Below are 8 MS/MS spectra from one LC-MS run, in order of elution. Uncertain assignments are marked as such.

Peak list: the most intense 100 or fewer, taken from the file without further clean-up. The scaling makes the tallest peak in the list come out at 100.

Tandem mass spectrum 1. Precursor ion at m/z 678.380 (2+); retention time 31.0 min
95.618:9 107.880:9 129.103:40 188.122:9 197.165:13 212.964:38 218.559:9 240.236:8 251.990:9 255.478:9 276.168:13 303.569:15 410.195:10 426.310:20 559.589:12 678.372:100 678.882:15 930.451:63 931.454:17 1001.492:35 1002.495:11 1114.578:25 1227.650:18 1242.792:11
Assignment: KLIAPVAEEETR, good, 90%
Calculated monoisotopic mass: 1354.7456 Da
Stretches of unproven order: P5-E10, T11-R12
Peak assignments:
276.168 y2
930.451 y8
1001.492 y9
1114.578 y10
1227.650 y11
426.310 b4
931.454 y8 M+1
1002.495 y9 M+1

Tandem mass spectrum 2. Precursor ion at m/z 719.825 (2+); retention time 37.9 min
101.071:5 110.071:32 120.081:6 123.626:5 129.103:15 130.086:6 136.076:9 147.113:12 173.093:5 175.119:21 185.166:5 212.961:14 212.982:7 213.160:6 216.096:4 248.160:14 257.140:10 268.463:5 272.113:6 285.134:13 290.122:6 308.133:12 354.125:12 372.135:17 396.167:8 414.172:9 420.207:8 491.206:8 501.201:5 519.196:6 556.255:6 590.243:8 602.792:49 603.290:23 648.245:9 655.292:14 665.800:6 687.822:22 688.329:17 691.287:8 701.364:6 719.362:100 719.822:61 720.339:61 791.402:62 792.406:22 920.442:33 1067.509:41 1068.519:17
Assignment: M(+15.99)SHFEPNEYIR, firm, 99%
Calculated monoisotopic mass: 1437.6347 Da
Stretches of unproven order: M1-S2, P6-I10
Peak assignments:
175.119 y1
791.402 y6
920.442 y7
1067.509 y8
602.792 y9^2
372.135 b3
519.196 b4
648.245 b5
308.133 b3-64
354.125 b3-18
501.201 b4-18
491.206 a4
687.822 prec-64^2
719.822 prec^2
257.140 internal-HF-28
285.134 internal-HF
110.071 imm. H
120.081 imm. F
136.076 imm. Y
603.290 y9^2 M+1
688.329 prec-64^2 M+1
792.406 y6 M+1
1068.519 y8 M+1

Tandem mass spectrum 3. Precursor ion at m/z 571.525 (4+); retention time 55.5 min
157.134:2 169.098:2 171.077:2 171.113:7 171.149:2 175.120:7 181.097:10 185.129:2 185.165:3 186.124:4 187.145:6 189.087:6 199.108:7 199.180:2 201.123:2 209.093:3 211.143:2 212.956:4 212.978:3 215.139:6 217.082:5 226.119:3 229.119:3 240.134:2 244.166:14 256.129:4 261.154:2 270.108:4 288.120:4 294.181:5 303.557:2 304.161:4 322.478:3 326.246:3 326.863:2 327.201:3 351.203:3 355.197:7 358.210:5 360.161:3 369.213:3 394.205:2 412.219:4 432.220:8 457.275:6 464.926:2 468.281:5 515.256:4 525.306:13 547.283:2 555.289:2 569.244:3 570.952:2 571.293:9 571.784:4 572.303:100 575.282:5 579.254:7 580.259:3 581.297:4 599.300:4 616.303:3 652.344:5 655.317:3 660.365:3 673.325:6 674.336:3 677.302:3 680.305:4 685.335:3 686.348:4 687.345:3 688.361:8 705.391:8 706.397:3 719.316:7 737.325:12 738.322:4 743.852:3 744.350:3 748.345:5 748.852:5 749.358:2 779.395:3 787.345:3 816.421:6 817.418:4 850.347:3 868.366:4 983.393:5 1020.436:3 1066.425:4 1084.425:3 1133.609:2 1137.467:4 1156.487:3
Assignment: IPSAVGYQPTLATDMGTM(+15.99)QER selected as M+1, firm, 99%
Calculated monoisotopic mass: 2281.0719 Da
Stretches of unproven order: I1-P2, S3-A4, P9-A12
Peak assignments:
175.120 y1
304.161 y2
432.220 y3
579.254 y4
680.305 y5
737.325 y6
868.366 y7
983.393 y8
1084.425 y9
211.143 b2
369.213 b4
468.281 b5
525.306 b6
688.361 b7
816.421 b8
515.256 y4-64
616.303 y5-64
673.325 y6-64
719.316 y6-18
360.161 y6-18^2
850.347 y7-18
1020.436 y9-64
1066.425 y9-18
1137.467 y10-18
569.244 y10-18^2
351.203 b4-18
256.129 internal-PSA
270.108 internal-ATD-18
288.120 internal-ATD
355.197 internal-PSAV
412.219 internal-PSAVG
575.282 internal-PSAVGY
599.300 internal-PTLATD
580.259 y4 M+1
738.322 y6 M+1
817.418 b8 M+1

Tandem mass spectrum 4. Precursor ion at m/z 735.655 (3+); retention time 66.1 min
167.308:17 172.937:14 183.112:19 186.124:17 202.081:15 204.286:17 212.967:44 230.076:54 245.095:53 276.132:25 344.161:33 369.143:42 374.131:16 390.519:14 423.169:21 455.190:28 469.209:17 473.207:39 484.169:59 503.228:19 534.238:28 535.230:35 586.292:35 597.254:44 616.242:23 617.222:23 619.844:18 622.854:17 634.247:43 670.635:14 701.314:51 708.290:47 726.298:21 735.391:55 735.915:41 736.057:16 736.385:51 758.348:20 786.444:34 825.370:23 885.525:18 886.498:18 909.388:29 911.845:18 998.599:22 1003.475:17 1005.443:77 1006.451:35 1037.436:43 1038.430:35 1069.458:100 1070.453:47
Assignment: unidentified

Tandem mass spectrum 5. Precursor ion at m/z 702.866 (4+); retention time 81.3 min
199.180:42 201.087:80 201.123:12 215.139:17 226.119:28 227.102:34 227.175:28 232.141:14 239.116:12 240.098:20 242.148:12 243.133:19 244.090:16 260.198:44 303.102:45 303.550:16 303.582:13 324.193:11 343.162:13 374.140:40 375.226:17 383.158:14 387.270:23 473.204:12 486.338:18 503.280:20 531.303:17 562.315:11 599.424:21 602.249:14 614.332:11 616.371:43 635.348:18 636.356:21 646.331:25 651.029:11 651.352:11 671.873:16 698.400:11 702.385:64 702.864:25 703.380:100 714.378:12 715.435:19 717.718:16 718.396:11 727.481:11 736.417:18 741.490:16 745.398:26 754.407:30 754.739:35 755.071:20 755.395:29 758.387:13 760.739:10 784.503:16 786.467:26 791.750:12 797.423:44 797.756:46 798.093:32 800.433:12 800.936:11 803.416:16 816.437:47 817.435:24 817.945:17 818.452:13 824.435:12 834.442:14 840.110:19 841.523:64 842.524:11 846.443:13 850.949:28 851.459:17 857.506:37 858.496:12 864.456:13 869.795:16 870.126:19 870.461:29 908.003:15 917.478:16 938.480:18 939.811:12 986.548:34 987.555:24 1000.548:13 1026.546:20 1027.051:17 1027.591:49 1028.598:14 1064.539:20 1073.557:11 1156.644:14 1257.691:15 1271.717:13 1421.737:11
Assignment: EAAEQQVTHLTEELNKEAAVIQDLK selected as M+1, good, 95%
Calculated monoisotopic mass: 2806.4349 Da
Stretches of unproven order: E1-A2, A3-Q6, H9-L10, E12-K16, L24-K25
Peak assignments:
260.198 y2
375.226 y3
503.280 y4
616.371 y5
715.435 y6
786.467 y7
857.506 y8
986.548 y9
800.433 y14^2
850.949 y15^2
651.029 y17^3
1026.546 y18^2
717.718 y19^3
869.795 y23^3
201.087 b2
698.400 y6-17
383.158 b4-18
242.148 internal-AAV
800.936 y14^2 M+1
870.126 y23^3 M+1
870.461 y23^3 M+2
987.555 y9 M+1
1027.051 y18^2 M+1

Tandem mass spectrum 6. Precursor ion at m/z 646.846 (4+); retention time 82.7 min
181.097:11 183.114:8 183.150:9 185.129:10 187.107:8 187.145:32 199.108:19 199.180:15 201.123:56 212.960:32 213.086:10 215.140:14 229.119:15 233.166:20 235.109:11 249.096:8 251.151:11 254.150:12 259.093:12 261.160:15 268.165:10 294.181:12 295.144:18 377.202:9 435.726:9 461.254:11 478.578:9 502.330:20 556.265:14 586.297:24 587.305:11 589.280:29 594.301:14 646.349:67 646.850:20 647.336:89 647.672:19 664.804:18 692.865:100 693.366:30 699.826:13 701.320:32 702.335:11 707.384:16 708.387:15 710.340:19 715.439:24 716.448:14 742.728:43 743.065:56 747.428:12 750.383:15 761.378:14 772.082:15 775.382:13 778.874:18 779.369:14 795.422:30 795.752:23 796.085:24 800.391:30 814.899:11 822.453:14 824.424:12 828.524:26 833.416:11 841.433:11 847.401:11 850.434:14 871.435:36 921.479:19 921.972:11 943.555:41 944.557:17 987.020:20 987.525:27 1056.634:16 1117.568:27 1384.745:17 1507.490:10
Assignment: TVASPGVTVEEAVEHIDIGGVTLLR with a sodium ion in place of a proton (+21.982 Da) (unlocalised), tentative, 40%
Peak assignments:
502.330 y4
715.439 y7
828.524 y8
943.555 y9
1056.634 y10
822.453 y15^2
987.020 y18^2
742.728 y21^3
795.422 y23^3
201.123 b2
183.114 b2-18
254.150 b3-18
716.448 y7 M+1
743.065 y21^3 M+1
795.752 y23^3 M+1
796.085 y23^3 M+2
944.557 y9 M+1
987.525 y18^2 M+1

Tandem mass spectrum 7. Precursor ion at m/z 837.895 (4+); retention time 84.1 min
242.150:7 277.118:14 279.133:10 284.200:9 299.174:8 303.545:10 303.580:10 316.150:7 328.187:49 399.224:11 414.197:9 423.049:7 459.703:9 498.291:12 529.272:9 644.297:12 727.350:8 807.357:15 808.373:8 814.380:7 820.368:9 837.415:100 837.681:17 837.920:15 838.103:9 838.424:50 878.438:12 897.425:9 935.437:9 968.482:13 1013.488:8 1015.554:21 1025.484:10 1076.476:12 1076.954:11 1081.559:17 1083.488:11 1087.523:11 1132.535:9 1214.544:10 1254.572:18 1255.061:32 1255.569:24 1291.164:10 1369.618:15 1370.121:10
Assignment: VDIVAINDPFIDLHYMVYM(+15.99)FQ(+0.98)YDSTHGK, speculative, 30%; or VDIVAINDPFIDLHYM(+15.99)VYMFQ(+0.98)YDSTHGK, speculative, 30%; or VDIVAIN(+0.98)DPFIDLHYM(+15.99)VYMFQYDSTHGK, speculative, 20%
Peak assignments (first sequence):
529.272 y5
644.297 y6
807.357 y7
1083.488 y9
1076.476 y17^2
1255.061 y20^2
1369.618 y22^2
328.187 b3
498.291 b5
459.703 y8-18^2
399.224 internal-DIVA
414.197 internal-AIND
1255.569 y20^2 M+1
1370.121 y22^2 M+1

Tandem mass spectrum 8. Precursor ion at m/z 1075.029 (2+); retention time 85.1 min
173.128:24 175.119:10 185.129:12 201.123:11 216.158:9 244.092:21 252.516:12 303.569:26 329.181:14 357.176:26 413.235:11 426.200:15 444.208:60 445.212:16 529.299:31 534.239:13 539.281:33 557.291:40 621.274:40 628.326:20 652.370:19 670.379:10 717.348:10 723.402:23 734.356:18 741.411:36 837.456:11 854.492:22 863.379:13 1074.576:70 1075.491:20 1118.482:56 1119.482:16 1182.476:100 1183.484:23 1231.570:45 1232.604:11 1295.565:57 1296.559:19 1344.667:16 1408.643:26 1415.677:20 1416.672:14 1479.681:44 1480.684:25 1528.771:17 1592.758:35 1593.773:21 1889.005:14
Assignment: SLQDIIAILGM(+15.99)DELSE(+14.02)EDK, tentative, 40%; or SLQDIIAILGM(+15.99)DELSEE(+14.02)DK, tentative, 40%; or SLQDIIAILGM(+15.99)DELSEED(+14.02)K, speculative, 5%
Peak assignments (first sequence):
534.239 y4
621.274 y5
734.356 y6
1182.476 y10
1295.565 y11
1408.643 y12
1479.681 y13
1592.758 y14
201.123 b2
329.181 b3
444.208 b4
557.291 b5
670.379 b6
741.411 b7
854.492 b8
1528.771 b14
1118.482 y10-64
1231.570 y11-64
1415.677 y13-64
426.200 b4-18
539.281 b5-18
652.370 b6-18
723.402 b7-18
173.128 a2
529.299 a5
185.129 internal-IA
244.092 internal-QD
357.176 internal-LQD
413.235 internal-DIIA
445.212 b4 M+1
1119.482 y10-64 M+1
1183.484 y10 M+1
1296.559 y11 M+1
1416.672 y13-64 M+1
1480.684 y13 M+1
1593.773 y14 M+1

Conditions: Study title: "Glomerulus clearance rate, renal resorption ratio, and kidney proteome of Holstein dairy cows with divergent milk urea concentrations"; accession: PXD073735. The origin of the sample is Bos taurus. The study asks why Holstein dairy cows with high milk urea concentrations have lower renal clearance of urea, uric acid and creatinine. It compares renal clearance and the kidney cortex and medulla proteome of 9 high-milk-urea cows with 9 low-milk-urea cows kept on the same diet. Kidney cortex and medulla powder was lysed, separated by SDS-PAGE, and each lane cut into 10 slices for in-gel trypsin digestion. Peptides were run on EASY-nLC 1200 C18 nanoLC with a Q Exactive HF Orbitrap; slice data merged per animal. Experimental condition: strain: German Holstein; material: kidney cortex and medulla; medium: total mixed ration, 15% crude protein. Proteins were cut into peptides with trypsin. Acquired on Q Exactive HF.